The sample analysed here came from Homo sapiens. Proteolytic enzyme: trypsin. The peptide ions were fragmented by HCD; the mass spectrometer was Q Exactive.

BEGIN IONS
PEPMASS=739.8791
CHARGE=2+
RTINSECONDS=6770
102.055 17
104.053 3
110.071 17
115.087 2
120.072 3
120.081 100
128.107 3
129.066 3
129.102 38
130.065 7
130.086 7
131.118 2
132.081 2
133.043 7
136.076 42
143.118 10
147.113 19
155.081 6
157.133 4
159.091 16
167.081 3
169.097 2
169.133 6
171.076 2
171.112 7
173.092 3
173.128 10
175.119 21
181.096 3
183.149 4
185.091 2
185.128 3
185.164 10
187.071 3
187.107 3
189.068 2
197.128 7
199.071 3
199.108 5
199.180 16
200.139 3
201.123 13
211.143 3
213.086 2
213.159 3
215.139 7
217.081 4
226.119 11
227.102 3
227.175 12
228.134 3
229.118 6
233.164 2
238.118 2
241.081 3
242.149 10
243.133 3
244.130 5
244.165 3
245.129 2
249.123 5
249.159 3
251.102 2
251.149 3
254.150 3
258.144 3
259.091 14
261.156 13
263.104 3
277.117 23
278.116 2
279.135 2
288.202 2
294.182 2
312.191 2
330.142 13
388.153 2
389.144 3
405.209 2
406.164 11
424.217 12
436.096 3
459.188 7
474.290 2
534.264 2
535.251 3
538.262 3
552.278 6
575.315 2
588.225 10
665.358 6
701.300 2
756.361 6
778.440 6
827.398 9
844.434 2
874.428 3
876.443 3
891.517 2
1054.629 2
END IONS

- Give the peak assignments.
  imm(E) 102.06 | imm(F) 120.08 | y1-18 129.10 | y1-17 130.09 | imm(Y) 136.08 | y1 147.11 | a2 155.08 | y2-17 244.13 | y2 261.16 | b3 330.14 | internal-LQY 405.21 | y3 424.22 | b4 459.19 | y4-18 534.26 | y4-17 535.25 | y4 552.28 | y9(2+) 575.32 | b5 588.23 | y5 665.36 | b6 701.30 | y6 778.44 | y7 891.52

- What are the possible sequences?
  (pyro)-QAFEEIILQYNK
Certainty: almost certain, 99%
Lower-ranked matches: none